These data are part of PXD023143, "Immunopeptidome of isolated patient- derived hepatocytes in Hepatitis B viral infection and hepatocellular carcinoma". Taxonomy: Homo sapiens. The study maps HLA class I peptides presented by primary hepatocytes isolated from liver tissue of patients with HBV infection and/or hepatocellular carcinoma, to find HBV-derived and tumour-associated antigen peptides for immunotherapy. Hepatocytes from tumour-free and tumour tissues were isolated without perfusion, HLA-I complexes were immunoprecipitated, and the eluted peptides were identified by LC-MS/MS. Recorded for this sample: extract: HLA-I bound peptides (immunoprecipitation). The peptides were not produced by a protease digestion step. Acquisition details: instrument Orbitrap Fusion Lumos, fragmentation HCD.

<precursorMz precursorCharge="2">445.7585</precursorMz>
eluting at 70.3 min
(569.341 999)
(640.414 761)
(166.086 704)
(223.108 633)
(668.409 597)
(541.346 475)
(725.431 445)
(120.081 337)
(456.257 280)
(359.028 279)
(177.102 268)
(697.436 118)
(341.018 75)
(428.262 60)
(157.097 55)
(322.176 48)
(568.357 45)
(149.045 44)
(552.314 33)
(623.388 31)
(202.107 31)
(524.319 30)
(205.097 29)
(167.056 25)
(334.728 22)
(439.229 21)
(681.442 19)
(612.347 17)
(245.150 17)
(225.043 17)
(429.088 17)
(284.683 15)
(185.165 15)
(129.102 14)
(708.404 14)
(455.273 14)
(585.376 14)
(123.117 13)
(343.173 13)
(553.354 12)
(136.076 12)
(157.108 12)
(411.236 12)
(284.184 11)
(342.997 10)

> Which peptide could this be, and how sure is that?
REGLIVGF - 0.99

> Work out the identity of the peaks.
y1 (166.086); y2 (223.108); y3 (322.176); b3 (343.173); b4 (456.257); b5 (569.341); b6 (668.409); b7 (725.431); y2-H2O (205.097); b4-NH3 (439.229); b5-NH3 (552.314); b7-NH3 (708.404); a4 (428.262); a5 (541.346); a6 (640.414); a7 (697.436); internal VG-CO (129.102); internal VG (157.097); F immonium (120.081)

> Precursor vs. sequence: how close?
+0.3 ppm, based on a calculated m/z of 445.7584.

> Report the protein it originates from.
Vacuolar protein sorting-associated protein 51 homolog (VPS51, Q9UID3), residues 490 to 497.

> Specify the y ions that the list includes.
y1, y2 and y3.

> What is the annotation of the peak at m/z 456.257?
At m/z 456.257: b4, corresponding to the first 4 residues (REGL), charge 1+.